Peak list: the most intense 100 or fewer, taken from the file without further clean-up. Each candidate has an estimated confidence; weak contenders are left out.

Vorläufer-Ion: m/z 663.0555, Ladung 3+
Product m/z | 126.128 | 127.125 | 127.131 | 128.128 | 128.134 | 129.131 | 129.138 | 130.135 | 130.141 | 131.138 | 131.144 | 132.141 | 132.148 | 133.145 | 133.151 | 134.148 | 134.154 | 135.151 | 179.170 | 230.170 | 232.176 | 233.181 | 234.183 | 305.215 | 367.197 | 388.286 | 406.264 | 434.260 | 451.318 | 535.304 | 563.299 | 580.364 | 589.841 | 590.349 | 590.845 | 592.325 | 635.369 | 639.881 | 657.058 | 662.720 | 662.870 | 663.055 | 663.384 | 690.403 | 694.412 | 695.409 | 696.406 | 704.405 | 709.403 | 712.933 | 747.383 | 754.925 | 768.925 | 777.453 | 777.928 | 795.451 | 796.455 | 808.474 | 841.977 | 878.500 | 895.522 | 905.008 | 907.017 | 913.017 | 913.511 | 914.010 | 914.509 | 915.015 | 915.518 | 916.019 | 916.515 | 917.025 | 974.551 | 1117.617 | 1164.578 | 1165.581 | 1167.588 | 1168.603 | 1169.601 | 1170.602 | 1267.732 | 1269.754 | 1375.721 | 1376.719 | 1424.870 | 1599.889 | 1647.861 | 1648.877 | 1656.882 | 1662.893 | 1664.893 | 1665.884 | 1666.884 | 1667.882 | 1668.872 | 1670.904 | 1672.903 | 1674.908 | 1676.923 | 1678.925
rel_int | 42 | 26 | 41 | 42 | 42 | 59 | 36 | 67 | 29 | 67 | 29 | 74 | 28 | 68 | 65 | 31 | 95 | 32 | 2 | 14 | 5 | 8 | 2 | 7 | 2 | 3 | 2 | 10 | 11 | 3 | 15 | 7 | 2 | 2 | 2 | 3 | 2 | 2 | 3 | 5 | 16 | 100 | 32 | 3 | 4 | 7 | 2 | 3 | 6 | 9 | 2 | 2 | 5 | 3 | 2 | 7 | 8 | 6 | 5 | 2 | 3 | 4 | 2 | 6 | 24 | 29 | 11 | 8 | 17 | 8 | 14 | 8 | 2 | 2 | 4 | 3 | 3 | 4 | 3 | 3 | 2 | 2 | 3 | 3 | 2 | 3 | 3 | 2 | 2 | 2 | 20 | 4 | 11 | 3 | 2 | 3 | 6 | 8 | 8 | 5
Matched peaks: 663.055 [parent^3]; 134.154 [reporter]; 132.141 [reporter]; 133.145 [reporter]; 130.135 [reporter]; 131.138 [reporter]; 133.151 [reporter]; 129.131 [reporter]; 128.128 [reporter]; 128.134 [reporter]; 126.128 [reporter]; 127.131 [reporter]; 129.138 [reporter]; 663.384 [parent^3 13C]; 135.151 [reporter]; 134.148 [reporter]; 130.141 [reporter]; 131.144 [reporter]; 132.148 [reporter]; 127.125 [reporter]; 563.299 [b2]; 451.318 [y1]; 434.260 [b1]; 712.933 [y7^2]; 580.364 [y2]; 305.215 [cleaved tag]; 808.474 [y4]; 709.403 [y3]; 768.925 [b8^2]; 535.304 [a2]; 704.405 [b7^2]; 777.453 [y8^2]; 657.058 [parent-H2O^3]; 590.349 [b5^2]; 639.881 [b6^2]; 974.551 [internal-PSK[TMTpro]VEE]; 406.264 [a1]; 1424.870 [y7]; 747.383 [b4]; 590.845 [b5^2 13C]
Candidate sequences:
1) [TMTpro]-EEPSK[TMTpro]VEEK[TMTpro] - confident
Formula: C69[13C]21H150N14[15N]6O28
Mass error: -0.4 ppm
Bonds covered: 7 of 8
Source protein: Myristoylated alanine-rich C-kinase substrate (MARCKS, P29966)
Organism: Homo sapiens
Neutral mass: 1986.145 Da
Order not shown by the fragments: P3-S4

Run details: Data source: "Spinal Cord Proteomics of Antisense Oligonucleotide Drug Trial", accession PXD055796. Sample from Homo sapiens. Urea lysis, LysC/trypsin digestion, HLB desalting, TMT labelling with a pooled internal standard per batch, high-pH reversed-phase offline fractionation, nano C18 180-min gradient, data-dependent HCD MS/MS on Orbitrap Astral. Recorded for this sample: run type: fraction series; material: spinal cord tissue; extract: high-pH reversed-phase peptide fraction; fraction: 56. The protease here was trypsin. MS2 spectra: HCD, acquired on Orbitrap Astral.